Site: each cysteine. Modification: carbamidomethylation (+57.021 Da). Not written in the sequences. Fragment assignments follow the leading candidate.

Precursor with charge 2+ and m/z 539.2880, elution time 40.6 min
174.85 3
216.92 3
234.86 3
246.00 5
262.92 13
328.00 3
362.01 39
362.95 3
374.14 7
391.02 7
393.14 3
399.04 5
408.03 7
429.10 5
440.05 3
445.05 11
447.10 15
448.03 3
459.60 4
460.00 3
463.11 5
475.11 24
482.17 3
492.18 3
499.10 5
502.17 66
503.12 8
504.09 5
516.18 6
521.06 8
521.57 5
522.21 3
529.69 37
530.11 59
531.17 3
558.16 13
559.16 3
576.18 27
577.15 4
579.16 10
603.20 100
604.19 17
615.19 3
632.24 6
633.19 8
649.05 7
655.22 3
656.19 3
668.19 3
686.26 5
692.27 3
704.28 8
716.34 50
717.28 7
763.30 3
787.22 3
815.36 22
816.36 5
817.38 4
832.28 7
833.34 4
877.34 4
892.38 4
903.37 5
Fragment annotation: y2+ 246.00, y3+ 374.14, y4+ 445.05, y5+ 502.17, y6+ 603.20, y7+ 716.34, y8+ 815.36, b2+ 262.92, b3+ 362.01, b4+ 475.11, b5+ 576.18, b6+ 633.19, b7+ 704.28, b8+ 832.28, b9+ 903.37, b5-H2O+ 558.16, b6-H2O+ 615.19, b7-H2O+ 686.26, a4+ 447.10, precursor-H2O++ 530.11, b3+ isotope 362.95, y5+ isotope 503.12, b5-H2O+ isotope 559.16, b5+ isotope 577.15, y6+ isotope 604.19, y7+ isotope 717.28, y8+ isotope 816.36, b8+ isotope 833.34
Hits:
* FDVITGAQAR	99%
Modified residues: none; Chemical formula: C47H76N14O15; Monoisotopic mass: 1076.5615 Da; Share of listed intensity explained: 74%; Cleavages seen: 8 of 9; Precursor neutral mass: 1076.561 Da; Order taken from the database: F1-D2

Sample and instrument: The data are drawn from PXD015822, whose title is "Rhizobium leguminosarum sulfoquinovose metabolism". The biological source of the sample is Rhizobium cf. leguminosarum. Sample details: material: whole cell lysate; treatment: sulfoquinovose. Proteolytic enzyme: trypsin. How were the spectra acquired? On LTQ Orbitrap Elite, using CID. MS2 resolution: low (0.5 m/z tolerance).